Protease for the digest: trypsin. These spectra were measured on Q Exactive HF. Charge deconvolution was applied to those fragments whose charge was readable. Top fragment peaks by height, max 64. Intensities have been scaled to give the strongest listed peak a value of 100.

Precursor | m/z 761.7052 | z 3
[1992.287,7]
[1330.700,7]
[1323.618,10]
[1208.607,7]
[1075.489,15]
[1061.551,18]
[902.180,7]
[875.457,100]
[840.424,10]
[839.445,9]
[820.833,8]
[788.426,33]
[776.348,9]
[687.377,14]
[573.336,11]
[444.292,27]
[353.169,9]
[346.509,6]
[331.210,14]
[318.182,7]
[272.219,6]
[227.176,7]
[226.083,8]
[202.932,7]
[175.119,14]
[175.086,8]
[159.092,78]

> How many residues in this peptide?
20 residues in total.

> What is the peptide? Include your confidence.
LGFSDQQLADFWSTNEIGVR
ID confidence: 0.99

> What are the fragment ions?
159.092: imm W
175.119: y1
318.182: b3
331.210: y3
444.292: y4
573.336: y5
687.377: y6
776.348: b7
788.426: y7
875.457: y8
1061.551: y9
1208.607: y10
1323.618: y11

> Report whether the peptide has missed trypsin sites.
The peptide contains none.